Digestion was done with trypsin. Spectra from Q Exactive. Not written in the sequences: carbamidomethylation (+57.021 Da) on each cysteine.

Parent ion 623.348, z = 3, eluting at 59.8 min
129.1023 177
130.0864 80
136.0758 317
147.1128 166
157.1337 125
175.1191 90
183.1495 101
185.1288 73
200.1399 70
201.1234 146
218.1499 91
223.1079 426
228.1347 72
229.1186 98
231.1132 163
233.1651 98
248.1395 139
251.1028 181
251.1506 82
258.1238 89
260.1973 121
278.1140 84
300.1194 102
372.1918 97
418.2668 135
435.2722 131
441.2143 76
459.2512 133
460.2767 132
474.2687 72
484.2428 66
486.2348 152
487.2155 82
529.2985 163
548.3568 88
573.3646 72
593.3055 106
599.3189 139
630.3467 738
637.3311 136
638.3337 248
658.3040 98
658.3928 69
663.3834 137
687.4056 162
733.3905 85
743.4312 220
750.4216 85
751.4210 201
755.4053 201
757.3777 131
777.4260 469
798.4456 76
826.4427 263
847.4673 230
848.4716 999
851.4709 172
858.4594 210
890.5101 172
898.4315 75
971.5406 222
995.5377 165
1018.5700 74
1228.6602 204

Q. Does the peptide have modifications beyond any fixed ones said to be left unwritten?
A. None to report.

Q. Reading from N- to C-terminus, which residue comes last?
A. Lysine, i.e. K.

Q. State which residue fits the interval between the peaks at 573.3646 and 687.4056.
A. For a gap of 114.0410, the match is asparagine (N), with residue mass 114.0429.

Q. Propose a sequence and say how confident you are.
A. AIIHLDNLQYNIAEIK
Posterior probability: 99%

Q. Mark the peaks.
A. 147.1128 y1; 260.1973 y2; 460.2767 y4; 573.3646 y5; 687.4056 y6; 185.1288 b2; 435.2722 b4; 548.3568 b5; 663.3834 b6; 777.4260 b7; 890.5101 b8; 1018.5700 b9; 129.1023 y1-H2O; 130.0864 y1-NH3; 157.1337 a2; 136.0758 immonium Y
Looks chimeric with: QFLDIPDSIAK (2+, m/z 623.84): 218.1499 y2; 418.2668 y4; 630.3467 y6; 743.4312 y7; 858.4594 y8; 971.5406 y9